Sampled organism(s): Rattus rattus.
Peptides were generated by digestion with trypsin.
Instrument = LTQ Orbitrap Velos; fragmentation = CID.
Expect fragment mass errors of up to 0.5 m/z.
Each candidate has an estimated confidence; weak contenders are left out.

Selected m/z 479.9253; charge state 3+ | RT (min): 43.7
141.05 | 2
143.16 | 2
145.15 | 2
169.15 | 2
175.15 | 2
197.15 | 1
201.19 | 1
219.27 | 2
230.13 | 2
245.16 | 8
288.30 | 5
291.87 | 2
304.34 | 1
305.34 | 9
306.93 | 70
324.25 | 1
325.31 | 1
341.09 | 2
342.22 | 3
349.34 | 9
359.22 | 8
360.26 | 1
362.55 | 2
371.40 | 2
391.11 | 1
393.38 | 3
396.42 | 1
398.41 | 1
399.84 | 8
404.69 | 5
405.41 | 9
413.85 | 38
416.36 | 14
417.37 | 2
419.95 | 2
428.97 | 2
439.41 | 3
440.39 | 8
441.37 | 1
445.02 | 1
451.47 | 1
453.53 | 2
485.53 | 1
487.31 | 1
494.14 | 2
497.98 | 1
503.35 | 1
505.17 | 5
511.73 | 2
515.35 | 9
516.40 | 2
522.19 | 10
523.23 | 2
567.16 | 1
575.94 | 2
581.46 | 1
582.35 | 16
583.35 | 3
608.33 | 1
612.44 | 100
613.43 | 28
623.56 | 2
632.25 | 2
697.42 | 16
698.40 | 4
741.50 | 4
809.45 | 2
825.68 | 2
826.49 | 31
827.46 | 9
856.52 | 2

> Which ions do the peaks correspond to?
y2	288.30
y3	416.36
y4	515.35
y5	612.44
y5²⁺	306.93
y6	741.50
y7²⁺	428.97
b2	582.35
b3	697.42
b3²⁺	349.34
b4	826.49
b4²⁺	413.85
b7²⁺	575.94
b4-NH3	809.45
a1	440.39
y3 isotope	417.37
y4 isotope	516.40
b2 isotope	583.35
y5 isotope	613.43
b3 isotope	698.40
b4 isotope	827.46

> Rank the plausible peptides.
(itraq8)-YNDEPVQIR, probability 99%

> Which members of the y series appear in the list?
y2, y3, y4, y5, y6 and y7.

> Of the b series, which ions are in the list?
b2, b3, b4 and b7.